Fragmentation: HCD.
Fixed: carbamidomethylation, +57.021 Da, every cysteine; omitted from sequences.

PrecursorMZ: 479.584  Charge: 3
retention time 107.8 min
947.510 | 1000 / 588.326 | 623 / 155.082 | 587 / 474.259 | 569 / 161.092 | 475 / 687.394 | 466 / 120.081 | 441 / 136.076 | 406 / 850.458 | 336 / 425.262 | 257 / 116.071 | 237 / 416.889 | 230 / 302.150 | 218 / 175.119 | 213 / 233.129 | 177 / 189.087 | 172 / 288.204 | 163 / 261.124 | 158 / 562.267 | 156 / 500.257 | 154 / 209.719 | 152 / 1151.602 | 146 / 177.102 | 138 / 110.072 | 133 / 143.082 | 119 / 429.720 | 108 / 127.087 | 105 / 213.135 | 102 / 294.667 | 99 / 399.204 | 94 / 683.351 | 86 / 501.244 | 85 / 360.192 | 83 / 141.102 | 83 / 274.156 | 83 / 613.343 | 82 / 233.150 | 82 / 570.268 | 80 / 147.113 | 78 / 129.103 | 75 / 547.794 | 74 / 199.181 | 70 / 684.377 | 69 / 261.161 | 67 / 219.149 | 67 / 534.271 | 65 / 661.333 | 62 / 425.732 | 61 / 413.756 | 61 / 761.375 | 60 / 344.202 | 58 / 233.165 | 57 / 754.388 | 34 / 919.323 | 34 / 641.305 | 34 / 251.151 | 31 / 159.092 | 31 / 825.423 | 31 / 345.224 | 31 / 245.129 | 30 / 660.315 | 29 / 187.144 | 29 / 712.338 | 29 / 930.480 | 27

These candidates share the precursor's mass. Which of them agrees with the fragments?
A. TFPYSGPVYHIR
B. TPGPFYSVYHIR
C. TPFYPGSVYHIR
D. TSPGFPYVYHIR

Option D. The matched b and y ions number 8 for A, 9 for B, 8 for C and 15 for D.

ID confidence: almost certain
Peak annotations:
imm H: 110.072
imm F: 120.081
internal PG-CO: 127.087
imm Y: 136.076
internal PG: 155.082
a2: 161.092
y1: 175.119
b2: 189.087
y3^2: 213.135
internal PY-CO: 233.129
internal FP: 245.129
internal HI: 251.151
internal PY: 261.124
y2: 288.204
y4^2: 294.667
internal PGF: 302.150
y5^2: 344.202
internal PYV: 360.192
internal PGFP: 399.204
y10^3: 416.889
y3: 425.262
y6^2: 425.732
y7^2: 474.259
y8^2: 547.794
internal PGFPY: 562.267
y4: 588.326
internal PYVYH: 660.315
internal PGFPYV: 661.333
y5: 687.394
y6: 850.458
y7-NH3: 930.480
y7: 947.510
y9: 1151.602